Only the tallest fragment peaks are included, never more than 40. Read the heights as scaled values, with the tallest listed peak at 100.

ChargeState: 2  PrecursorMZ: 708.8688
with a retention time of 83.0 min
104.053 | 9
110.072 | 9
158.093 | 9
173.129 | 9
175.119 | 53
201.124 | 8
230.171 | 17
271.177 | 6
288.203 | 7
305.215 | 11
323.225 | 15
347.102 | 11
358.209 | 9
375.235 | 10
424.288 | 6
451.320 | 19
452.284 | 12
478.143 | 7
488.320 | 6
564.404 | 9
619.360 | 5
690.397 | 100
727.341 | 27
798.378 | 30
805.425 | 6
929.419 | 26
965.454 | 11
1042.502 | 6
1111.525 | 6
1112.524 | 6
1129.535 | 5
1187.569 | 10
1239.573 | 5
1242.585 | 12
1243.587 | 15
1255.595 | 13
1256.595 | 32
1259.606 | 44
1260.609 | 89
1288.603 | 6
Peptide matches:
  (+304.21)-FC(+57.02)DAMISIR [confident]
Modifications: a TMTpro tag on the N-terminus and carbamidomethylation on C2
Molecular formula: C55[13C]7H102N14[15N]2O17S2
Calculated mass: 1415.7226 Da
Intensity explained: 58%
Bond coverage: 8 of 8
From protein: Glycine dehydrogenase (decarboxylating), mitochondrial (GLDC, P23378)
Residues: 919-927
Organism: Homo sapiens
Neutral mass: 1415.723 Da
Stretches of unproven order: none
Assigned peaks: y6 = 690.397, y1 = 175.119, b4 = 798.378, b3 = 727.341, b5 = 929.419, b1 = 452.284, C(+57.02)DA internal = 347.102, tag ion = 305.215, y8 = 965.454, y3 = 375.235, IS-CO internal = 173.129, y3-NH3 = 358.209, M immonium = 104.053, y1-NH3 = 158.093, IS internal = 201.124, y2 = 288.203, C(+57.02)DAM internal = 478.143, y7 = 805.425, a1 = 424.288, y2-NH3 = 271.177, b7-H2O+i = 1112.524, b6 = 1042.502, b7-H2O = 1111.525, y4 = 488.320, y5 = 619.360, b7 = 1129.535

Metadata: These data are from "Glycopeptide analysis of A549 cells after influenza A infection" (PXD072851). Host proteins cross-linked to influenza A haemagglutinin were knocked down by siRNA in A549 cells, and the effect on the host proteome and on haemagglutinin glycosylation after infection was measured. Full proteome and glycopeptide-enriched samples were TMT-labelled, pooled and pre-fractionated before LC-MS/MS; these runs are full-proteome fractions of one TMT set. For digestion, trypsin was used. Fragmented using HCD.